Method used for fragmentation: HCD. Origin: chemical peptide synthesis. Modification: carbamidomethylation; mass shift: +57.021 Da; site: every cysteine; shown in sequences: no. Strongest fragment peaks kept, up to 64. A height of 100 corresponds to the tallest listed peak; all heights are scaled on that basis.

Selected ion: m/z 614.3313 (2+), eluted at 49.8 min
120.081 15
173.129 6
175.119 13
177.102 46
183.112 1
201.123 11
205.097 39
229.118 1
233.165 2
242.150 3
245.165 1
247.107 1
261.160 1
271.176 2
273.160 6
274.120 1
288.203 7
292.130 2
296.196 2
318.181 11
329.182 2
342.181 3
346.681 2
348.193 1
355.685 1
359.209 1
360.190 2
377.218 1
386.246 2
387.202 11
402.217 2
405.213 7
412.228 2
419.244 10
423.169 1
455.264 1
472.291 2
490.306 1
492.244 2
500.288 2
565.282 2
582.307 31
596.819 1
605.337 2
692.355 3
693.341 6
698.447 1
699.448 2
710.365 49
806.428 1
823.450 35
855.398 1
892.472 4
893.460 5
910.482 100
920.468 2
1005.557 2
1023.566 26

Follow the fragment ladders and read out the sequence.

Charge 2+ and m/z 614.3313 put the neutral mass of the precursor at 1226.648 Da.

The y series goes from the C-terminus, and its starting value is water plus a proton (19.018):
y1 175.119: +156.101 = R
y2 288.203: +113.084 = L/I
y3 419.244: +131.041 = M
y4 582.307: +163.063 = Y
y5 710.365: +128.058 = Q
y6 823.450: +113.085 = L/I
y7 910.482: +87.032 = S
y8 1023.566: +113.084 = L/I
Last y ion to MH+: 204.09 = a gap (could be F + G, in either order)

b ladder as read from the N-terminus, with a proton (1.007) as the base:
b2 205.097: +204.090 = a gap (could be F + G, in either order)
b3 318.181: +113.084 = L/I
b4 405.213: +87.032 = S

So far the sequence reads <gap 204.090>LSLQYMLR, with masses in place of the unread parts. Read L as L or I.

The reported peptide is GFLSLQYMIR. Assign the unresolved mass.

204.090 Da is GF, whose residues add up to 204.090.
Calculated mass 1226.648 Da; observed 1226.648 Da.

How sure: almost certain
Fragment ions:
120.08: immonium F
173.13: LS-28 internal
175.12: y1
177.10: a2
183.11: LS-18 internal
201.12: LS internal
205.10: b2
233.17: FL-28 internal
242.15: LQ internal
261.16: FL internal
271.18: y2-17
288.20: y2
292.13: QY internal
318.18: b3
329.18: SLQ internal
348.19: FLS internal
355.69: y5^2
377.22: a4
387.20: b4-18
402.22: y3-17
405.21: b4
412.23: y6^2
419.24: y3
423.17: QYM internal
492.24: SLQY internal
500.29: b5-18
565.28: y4-17
582.31: y4
693.34: y5-17
710.37: y5
806.43: y6-17
823.45: y6
892.47: y7-18
893.46: y7-17
910.48: y7
1005.56: y8-18
1023.57: y8